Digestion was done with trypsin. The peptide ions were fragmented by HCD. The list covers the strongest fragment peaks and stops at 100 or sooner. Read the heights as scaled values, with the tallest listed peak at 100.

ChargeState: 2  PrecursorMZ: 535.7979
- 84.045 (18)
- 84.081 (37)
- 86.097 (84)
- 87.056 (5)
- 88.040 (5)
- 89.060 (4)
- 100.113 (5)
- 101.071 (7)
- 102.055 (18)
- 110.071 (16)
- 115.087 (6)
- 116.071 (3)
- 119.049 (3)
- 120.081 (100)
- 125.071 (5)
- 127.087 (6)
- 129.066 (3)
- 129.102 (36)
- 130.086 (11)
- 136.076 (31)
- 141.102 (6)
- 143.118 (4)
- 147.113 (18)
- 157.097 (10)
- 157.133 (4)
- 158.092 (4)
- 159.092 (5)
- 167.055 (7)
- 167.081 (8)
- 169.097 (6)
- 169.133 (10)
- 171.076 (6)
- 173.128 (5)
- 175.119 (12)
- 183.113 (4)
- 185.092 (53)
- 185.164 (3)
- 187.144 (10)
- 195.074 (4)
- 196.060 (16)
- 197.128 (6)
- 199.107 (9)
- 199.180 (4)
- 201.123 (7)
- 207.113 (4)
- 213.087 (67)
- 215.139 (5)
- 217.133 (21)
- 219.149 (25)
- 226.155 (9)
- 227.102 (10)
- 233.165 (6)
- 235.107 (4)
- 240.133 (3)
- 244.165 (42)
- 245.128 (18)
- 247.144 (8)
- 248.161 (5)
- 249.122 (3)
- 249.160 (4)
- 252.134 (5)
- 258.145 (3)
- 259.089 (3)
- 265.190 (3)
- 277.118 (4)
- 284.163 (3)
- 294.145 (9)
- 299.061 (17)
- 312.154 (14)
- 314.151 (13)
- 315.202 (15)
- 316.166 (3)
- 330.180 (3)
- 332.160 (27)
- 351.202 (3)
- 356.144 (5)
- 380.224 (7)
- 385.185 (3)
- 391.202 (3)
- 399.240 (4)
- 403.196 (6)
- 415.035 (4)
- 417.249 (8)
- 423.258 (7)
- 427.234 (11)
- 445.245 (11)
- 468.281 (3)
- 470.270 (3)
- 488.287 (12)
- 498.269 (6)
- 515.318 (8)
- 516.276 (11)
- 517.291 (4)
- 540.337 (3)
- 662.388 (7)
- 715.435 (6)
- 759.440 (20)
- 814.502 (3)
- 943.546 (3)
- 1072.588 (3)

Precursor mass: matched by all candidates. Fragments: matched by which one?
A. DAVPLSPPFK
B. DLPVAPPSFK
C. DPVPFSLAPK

The peptide is DPVPFSLAPK (C). Looking at matched b and y ions, we get 2 for A, 1 for B and 9 for C.

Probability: 99%
Peak labels: 120.081 is immonium F, 86.097 is immonium L/I, 213.087 is b2, 185.092 is a2, 244.165 is y2, 84.081 is immonium K-NH3, 129.102 is y1-H2O, 332.160 is int PFS, 217.133 is int PF-CO, 759.440 is y7, 245.128 is int PF, 147.113 is y1, 315.202 is y3, 312.154 is b3, 314.151 is int PFS-H2O, 130.086 is y1-NH3, 445.245 is int PFSL, 169.133 is int PV-CO, 226.155 is y2-H2O, 294.145 is b3-H2O, 515.318 is y5, 201.123 is int SL, 380.224 is y7(2+), 662.388 is y6, 169.097 is int AP, 197.128 is int PV, 141.102 is int AP-CO, 88.040 is a1, 173.128 is int SL-CO, 235.107 is int FS, 207.113 is int FS-CO, 249.160 is y5-H2O(2+), 183.113 is int SL-H2O, 195.074 is b2-H2O, 284.163 is a3